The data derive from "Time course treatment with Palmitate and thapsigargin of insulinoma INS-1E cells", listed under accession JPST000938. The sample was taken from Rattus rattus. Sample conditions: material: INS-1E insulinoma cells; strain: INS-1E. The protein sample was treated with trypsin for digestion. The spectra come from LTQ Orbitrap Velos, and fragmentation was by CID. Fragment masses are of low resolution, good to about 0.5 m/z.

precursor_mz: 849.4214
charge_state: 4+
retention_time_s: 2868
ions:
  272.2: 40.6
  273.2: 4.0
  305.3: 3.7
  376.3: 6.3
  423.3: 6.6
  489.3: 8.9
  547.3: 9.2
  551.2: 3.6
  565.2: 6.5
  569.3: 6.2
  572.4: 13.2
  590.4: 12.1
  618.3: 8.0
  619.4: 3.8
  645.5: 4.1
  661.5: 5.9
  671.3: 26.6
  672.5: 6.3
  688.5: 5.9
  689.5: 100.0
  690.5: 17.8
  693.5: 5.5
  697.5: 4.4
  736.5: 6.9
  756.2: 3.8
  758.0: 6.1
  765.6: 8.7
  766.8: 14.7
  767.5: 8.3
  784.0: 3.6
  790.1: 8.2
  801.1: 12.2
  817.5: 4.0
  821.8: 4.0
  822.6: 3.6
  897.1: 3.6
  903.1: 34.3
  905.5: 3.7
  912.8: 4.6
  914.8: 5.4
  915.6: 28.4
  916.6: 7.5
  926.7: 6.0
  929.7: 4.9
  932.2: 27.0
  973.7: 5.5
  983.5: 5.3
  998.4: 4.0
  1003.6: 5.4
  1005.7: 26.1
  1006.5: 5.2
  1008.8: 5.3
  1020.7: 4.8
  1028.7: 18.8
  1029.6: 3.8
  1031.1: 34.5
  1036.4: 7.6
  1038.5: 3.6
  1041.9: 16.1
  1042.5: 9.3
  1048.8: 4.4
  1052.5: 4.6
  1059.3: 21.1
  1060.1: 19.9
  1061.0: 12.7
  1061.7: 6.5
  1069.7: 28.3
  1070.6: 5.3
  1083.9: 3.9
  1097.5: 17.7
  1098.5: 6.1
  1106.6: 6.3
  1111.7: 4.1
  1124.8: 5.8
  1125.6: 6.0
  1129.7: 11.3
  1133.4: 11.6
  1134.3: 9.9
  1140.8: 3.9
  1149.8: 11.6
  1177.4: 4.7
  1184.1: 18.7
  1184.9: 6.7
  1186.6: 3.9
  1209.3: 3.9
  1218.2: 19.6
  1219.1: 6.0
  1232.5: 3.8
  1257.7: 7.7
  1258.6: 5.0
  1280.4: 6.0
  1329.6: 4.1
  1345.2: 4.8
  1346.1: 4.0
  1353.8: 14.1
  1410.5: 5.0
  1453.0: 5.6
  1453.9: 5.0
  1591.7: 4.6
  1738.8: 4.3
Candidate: (itraq8)-ALTVPELTQQM(ox)FDSK(itraq8)NMM(ox)AAC(cam)DPR (60%); alternatively (itraq8)-ALTVPELTQQM(ox)FDSK(itraq8)NM(ox)MAAC(cam)DPR (30%); alternatively (itraq8)-ALTVPELTQQMFDSK(itraq8)NM(ox)M(ox)AAC(cam)DPR (5%)
The doubt is over which residue is modified.
Annotation, assuming the first:
272.2,y2
376.3,b1
489.3,b2
547.3,y4
572.4,b3-H2O
590.4,b3
618.3,y5
619.4,y5+i
661.5,a4
671.3,y6-H2O
672.5,y6-H2O+i
689.5,b4 or y6
801.1,y11(2+)
903.1,y20(3+)
915.6,b6
916.6,b6+i
932.2,y13(2+)
1005.7,y14(2+)
1028.7,b7
1029.6,b7+i
1069.7,y15(2+)
1111.7,b8-H2O
1129.7,b8
1133.4,y16(2+)
1184.1,y17(2+)
1257.7,b9
1258.6,b9+i
1280.4,b17(2+)
1353.8,y20(2+) or b18(2+)